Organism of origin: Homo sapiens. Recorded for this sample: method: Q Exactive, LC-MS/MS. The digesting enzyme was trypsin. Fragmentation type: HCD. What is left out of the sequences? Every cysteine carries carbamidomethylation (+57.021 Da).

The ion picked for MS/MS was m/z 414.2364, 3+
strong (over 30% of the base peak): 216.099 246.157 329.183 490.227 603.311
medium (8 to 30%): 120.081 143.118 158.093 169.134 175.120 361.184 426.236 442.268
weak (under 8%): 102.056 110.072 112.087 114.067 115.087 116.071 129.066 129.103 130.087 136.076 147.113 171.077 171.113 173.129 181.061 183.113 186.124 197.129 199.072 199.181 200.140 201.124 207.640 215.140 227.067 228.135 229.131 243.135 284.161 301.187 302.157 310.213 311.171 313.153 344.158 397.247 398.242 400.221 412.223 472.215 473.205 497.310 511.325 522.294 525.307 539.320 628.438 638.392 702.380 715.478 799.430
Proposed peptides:
1. TNIIPVIEDAR - 70%
2. TNIIPVLEDAR - 25%
The I/L forms fit the peaks equally well.
Neutral mass: 1239.687 Da
Peak identities under the best match: 102.056 -> imm(E), 112.087 -> imm(R-NH3), 158.093 -> y1-NH3, 169.134 -> PV-CO internal, 175.120 -> y1, 197.129 -> PV internal, 199.072 -> b2-NH3, 200.140 -> NI-CO internal, 215.140 -> IE-CO internal, 216.099 -> b2, 228.135 -> NI internal, 229.131 -> y2-NH3, 243.135 -> IE internal, 246.157 -> y2, 301.187 -> a3, 302.157 -> y5^2+, 310.213 -> IPV internal, 311.171 -> b3-H2O, 329.183 -> b3, 344.158 -> y3-NH3, 361.184 -> y3, 400.221 -> y7^2+, 442.268 -> b4, 472.215 -> y4-H2O, 473.205 -> y4-NH3, 490.227 -> y4, 511.325 -> a5, 522.294 -> b5-NH3, 539.320 -> b5, 603.311 -> y5, 638.392 -> b6, 702.380 -> y6, 799.430 -> y7